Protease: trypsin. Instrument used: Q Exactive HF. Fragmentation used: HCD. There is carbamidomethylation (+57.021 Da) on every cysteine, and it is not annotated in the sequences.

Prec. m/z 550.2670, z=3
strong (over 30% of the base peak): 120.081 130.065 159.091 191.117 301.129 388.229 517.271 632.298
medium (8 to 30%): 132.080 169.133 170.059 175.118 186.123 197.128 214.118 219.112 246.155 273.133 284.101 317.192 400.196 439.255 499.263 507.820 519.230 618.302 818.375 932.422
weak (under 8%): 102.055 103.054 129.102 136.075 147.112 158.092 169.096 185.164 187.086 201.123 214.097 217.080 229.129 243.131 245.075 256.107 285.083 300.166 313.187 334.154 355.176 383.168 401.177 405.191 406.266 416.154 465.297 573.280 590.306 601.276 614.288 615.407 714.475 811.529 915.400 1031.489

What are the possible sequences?
AFWNVVNWDEAAAR, firm

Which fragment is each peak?
ion	m/z
y_1	175.12
y_2	246.16
y_3	317.19
y_4	388.23
y_5	517.27
y_6	632.30
y_7	818.38
y_8	932.42
y_9	1031.49
b_2	219.11
b_3	405.19
b_4	519.23
b_5	618.30
y_1-NH3	158.09
y_2-NH3	229.13
y_3-NH3	300.17
y_5-H2O	499.26
y_6-H2O	614.29
y_7-NH3 2+	401.18
y_8-NH3	915.40
b_5-NH3	601.28
a_2	191.12
a_5	590.31
internal NV-CO	186.12
internal NV	214.12
internal DE-CO	217.08
internal DE	245.08
internal WN-CO	273.13
internal WN	301.13
internal NVV	313.19
internal FW	334.15
internal WNV	400.20
internal NWD	416.15
imm E	102.06
imm F	120.08
imm W	159.09

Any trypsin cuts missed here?
Count: 0.

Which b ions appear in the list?
b2, b3, b4 and b5.